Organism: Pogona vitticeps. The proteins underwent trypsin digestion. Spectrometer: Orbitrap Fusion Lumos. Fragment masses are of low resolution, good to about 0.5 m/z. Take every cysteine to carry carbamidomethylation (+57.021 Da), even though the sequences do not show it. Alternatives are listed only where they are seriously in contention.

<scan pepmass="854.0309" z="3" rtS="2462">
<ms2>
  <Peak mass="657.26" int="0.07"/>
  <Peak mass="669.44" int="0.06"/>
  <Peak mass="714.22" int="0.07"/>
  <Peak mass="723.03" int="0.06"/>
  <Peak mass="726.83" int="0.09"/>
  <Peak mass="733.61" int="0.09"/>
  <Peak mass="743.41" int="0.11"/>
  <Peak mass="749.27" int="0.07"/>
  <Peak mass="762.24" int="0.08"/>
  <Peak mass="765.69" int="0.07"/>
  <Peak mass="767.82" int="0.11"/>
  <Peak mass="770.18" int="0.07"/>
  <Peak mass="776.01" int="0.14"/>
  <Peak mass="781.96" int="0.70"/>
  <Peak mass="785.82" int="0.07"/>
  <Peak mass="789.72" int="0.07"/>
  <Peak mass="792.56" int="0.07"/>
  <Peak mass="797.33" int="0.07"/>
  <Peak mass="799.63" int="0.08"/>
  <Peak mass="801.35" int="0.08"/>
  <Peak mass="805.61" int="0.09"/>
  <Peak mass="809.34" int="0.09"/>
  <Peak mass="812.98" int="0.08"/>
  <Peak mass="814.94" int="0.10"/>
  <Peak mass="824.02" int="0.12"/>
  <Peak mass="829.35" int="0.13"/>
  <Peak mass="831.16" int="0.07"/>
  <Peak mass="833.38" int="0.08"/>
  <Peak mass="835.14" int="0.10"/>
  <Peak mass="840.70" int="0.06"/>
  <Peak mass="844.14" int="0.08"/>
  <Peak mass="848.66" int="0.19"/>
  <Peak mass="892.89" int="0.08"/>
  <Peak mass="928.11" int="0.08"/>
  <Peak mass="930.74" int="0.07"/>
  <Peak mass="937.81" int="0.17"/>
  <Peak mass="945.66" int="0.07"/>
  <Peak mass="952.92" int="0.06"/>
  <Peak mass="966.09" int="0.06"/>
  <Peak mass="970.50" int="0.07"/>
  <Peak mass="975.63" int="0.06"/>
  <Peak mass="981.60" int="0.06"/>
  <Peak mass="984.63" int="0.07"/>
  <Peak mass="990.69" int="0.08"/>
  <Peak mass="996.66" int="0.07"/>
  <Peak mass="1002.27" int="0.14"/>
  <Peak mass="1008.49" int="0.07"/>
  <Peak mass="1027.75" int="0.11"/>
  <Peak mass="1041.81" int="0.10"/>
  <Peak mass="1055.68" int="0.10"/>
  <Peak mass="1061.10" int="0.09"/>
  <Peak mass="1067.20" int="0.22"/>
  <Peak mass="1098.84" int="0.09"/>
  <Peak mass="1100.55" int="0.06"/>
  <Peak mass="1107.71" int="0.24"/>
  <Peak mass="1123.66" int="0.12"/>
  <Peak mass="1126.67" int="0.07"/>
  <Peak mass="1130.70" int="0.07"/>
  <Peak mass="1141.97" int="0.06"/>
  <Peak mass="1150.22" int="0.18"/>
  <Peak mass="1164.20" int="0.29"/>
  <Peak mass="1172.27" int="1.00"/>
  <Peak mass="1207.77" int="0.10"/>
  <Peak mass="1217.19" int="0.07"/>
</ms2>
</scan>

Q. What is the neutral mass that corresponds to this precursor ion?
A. Result 2559.071 Da; calc: (m/z − 1.00728) × 3.

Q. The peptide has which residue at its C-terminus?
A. It is lysine (K).

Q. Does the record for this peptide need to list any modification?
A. No reportable modification.

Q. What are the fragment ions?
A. 743.41 = y12^2+ or b7 | 767.82 = b13^2+ | 781.96 = y20^3+ | 801.35 = y13^2+ | 805.61 = b21^3+ | 937.81 = y16^2+ | 1008.49 = y9-18 | 1027.75 = b18^2+ | 1067.20 = y18^2+ | 1107.71 = b19^2+ | 1123.66 = y19^2+ | 1164.20 = b20^2+ | 1172.27 = y20^2+ | 1207.77 = b21^2+

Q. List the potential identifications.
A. GCPLEEGCGDRFRCSSGQCISK (prob. 0.99)

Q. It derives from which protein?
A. Complement component C7 (C7, A0ABM5FU20), residues 78 to 99.

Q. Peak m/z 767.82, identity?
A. m/z 767.82 is identified as b13^2+, representing the first 13 residues (GCPLEEGCGDRFR), charge 2+.

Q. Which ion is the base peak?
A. Peak m/z 1172.27 -> y20^2+: the last 20 residues (PLEEGCGDRFRCSSGQCISK), charge 2+.

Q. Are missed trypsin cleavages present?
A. The sequence shows 2: after R11 and R13.